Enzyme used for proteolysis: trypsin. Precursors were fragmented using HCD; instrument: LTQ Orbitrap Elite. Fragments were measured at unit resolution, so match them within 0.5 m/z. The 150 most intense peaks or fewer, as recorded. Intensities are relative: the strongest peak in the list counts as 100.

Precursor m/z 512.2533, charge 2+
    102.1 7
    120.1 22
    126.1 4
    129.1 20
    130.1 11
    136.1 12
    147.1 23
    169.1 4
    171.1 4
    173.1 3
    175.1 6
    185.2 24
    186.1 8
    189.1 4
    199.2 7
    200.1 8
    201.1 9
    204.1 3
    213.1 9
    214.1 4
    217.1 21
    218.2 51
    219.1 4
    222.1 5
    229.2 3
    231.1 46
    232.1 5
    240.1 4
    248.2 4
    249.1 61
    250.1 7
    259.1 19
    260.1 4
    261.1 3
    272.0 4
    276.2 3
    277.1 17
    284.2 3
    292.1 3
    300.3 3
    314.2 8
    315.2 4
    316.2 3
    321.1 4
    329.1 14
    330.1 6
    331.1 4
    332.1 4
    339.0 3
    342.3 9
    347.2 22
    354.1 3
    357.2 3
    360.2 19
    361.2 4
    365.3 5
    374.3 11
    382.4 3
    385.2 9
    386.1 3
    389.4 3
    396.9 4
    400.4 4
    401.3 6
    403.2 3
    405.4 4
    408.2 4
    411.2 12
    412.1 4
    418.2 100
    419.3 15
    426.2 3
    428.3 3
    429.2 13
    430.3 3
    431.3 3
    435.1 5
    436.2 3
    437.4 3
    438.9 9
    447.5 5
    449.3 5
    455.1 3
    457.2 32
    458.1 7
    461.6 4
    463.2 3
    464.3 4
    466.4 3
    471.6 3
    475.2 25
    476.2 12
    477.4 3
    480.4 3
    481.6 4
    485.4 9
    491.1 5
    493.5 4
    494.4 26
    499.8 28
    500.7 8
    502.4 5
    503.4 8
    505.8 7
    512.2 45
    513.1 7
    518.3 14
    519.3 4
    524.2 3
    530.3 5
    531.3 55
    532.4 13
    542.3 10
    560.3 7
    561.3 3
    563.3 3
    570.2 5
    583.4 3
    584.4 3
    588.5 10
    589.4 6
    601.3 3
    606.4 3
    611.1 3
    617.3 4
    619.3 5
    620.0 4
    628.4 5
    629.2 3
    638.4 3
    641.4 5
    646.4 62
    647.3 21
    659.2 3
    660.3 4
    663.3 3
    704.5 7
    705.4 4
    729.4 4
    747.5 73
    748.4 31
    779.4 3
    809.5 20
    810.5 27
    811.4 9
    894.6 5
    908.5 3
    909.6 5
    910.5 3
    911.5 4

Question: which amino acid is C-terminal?
Lysine, symbol K.

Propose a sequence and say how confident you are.
EFTDIAEAK
Reliability: confident

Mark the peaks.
{"147.1": "y1", "218.2": "y2", "347.2": "y3", "418.2": "y4", "531.3": "y5", "646.4": "y6", "747.5": "y7", "374.3": "y7++", "894.6": "y8", "277.1": "b2", "129.1": "y1-H2O", "200.1": "y2-H2O", "201.1": "y2-NH3", "329.1": "y3-H2O", "729.4": "y7-H2O", "259.1": "b2-H2O", "360.2": "b3-H2O", "475.2": "b4-H2O", "102.1": "a1", "249.1": "a2", "503.4": "prec-H2O++", "120.1": "immonium F", "361.2": "b3-H2O iso1", "419.3": "y4 iso1", "532.4": "y5 iso1", "647.3": "y6 iso1", "748.4": "y7 iso1"}

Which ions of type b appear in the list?
b2.

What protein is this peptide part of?
FAD-dependent pyridine nucleotide-disulphide oxidoreductase (Ccel_2483, B8I646, Ruminiclostridium cellulolyticum), residues 190 to 198.

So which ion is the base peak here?
The m/z 418.2 peak is y4, meaning the last 4 residues (AEAK), charge 1+.